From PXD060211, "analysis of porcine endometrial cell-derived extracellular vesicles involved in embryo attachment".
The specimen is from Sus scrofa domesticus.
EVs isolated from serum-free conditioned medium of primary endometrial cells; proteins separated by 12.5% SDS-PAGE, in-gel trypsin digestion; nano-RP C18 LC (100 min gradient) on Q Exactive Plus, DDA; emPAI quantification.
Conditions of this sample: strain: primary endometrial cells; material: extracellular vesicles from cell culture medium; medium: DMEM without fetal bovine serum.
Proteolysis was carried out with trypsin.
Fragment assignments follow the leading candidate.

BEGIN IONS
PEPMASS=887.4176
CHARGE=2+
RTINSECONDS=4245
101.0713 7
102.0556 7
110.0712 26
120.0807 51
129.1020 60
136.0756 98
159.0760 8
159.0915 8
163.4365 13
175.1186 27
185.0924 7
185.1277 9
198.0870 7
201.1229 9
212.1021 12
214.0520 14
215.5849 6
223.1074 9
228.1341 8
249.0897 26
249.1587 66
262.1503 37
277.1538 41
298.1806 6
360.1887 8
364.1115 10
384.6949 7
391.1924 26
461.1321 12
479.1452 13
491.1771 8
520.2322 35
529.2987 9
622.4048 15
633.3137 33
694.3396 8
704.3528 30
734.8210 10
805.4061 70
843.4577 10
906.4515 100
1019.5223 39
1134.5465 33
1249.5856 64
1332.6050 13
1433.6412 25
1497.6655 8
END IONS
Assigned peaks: [(102.0556, "E immonium"), (136.0756, "Y immonium"), (175.1186, "y1"), (185.1277, "int(AL)"), (249.0897, "int(TM(ox))"), (249.1587, "a2"), (262.1503, "y2"), (277.1538, "b2"), (360.1887, "b3-H2O"), (391.1924, "y3"), (479.1452, "int(TM(ox)DD)"), (491.1771, "int(M(ox)DDL)"), (520.2322, "y4"), (633.3137, "y5"), (704.3528, "y6"), (805.4061, "y7"), (906.4515, "y8"), (1019.5223, "y9"), (1134.5465, "y10"), (1249.5856, "y11"), (1497.6655, "y13")]
Possible identities:
- YLTM(ox)DDLTTALEESR | 99%
Modifications: oxidation on M4
Chemical formula: C74H120N18O30S
Calculated monoisotopic mass: 1772.8138 Da
Mass error: +3.8 ppm
Explained intensity: 68%
Backbone bonds with an ion: 12 of 14
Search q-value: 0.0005
Precursor neutral mass: 1772.821 Da
Residues the ladder does not order: Y1-L2, T3-M4